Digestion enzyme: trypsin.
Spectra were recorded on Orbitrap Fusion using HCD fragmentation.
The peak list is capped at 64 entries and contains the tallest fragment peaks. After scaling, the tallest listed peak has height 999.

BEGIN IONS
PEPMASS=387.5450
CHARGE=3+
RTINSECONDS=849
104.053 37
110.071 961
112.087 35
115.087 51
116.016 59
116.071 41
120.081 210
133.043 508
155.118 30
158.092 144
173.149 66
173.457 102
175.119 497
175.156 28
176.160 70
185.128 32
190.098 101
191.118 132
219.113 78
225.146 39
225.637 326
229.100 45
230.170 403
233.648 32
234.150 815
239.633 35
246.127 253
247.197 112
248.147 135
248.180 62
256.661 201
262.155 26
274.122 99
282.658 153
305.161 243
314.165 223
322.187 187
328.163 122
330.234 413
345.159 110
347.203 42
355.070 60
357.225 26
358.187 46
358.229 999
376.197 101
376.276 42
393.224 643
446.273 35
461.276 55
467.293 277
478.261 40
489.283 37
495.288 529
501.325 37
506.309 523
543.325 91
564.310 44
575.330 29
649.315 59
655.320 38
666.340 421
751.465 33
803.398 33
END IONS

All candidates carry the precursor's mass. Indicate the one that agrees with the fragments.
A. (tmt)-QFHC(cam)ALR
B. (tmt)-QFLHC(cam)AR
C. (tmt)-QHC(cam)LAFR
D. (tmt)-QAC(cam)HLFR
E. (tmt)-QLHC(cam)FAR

Candidate C. A count of matched b and y ions gives 3 for A, 3 for B, 11 for C, 4 for D and 4 for E.

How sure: 99%
What each peak is: 358.229 -> b1; 110.071 -> imm. H; 393.224 -> y3; 495.288 -> b2; 506.309 -> y4; 133.043 -> imm. C(cam); 175.119 -> y1; 666.340 -> y5; 330.234 -> a1; 230.170 -> whole tag; 467.293 -> a2; 246.127 -> C(cam)L-28 internal; 305.161 -> y2-17; 120.081 -> imm. F; 322.187 -> y2; 158.092 -> y1-17; 248.147 -> b2^2+; 191.118 -> AF-28 internal; 328.163 -> b3^2+; 345.159 -> C(cam)LA internal; 376.197 -> y3-17; 274.122 -> C(cam)L internal; 219.113 -> AF internal; 649.315 -> y5-17; 478.261 -> b2-17; 655.320 -> b3; 489.283 -> y4-17; 239.633 -> b2-17^2+; 112.087 -> imm. R-17; 803.398 -> y6; 185.128 -> LA internal